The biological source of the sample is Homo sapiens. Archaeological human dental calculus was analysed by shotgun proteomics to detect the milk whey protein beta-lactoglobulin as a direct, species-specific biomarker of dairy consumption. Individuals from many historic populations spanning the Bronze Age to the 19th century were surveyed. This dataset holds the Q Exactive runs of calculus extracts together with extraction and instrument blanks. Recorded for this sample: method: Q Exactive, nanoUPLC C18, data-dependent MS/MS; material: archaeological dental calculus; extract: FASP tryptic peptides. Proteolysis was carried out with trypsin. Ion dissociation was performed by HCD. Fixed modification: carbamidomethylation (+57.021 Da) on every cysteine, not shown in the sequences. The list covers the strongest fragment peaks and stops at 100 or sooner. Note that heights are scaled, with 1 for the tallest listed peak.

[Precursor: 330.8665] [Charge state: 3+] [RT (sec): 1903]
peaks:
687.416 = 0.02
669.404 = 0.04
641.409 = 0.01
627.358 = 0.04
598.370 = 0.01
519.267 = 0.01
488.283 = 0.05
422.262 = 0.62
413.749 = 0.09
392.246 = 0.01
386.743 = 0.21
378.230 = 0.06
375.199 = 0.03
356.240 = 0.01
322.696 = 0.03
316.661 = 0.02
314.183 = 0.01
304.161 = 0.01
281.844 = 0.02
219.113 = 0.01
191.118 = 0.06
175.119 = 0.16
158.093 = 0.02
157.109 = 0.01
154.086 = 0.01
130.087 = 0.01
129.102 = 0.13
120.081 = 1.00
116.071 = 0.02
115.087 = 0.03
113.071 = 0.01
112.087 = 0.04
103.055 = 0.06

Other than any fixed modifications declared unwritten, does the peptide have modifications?
Negative.

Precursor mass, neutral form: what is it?
989.578 Da, i.e. (m/z − 1.00728) × 3.

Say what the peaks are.
* 175.119 = y1 +R
* 304.161 = y2 +E
* 375.199 = y3 +A
* 488.283 = y4 +L
* 322.696 = y5²⁺ +R
* 386.743 = y6²⁺ +K
* 422.262 = y7²⁺ +A
* 281.844 = y7³⁺
* 219.113 = b2 +FA
* 157.109 = y1-H2O
* 158.093 = y1-NH3
* 627.358 = y5-NH3
* 314.183 = y5-NH3²⁺
* 378.230 = y6-NH3²⁺
* 413.749 = y7-NH3²⁺
* 191.118 = a2
* 356.240 = int AKR
* 112.087 = immonium R-NH3
* 120.081 = immonium F

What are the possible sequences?
FAKRLAER
Probability correct: 0.99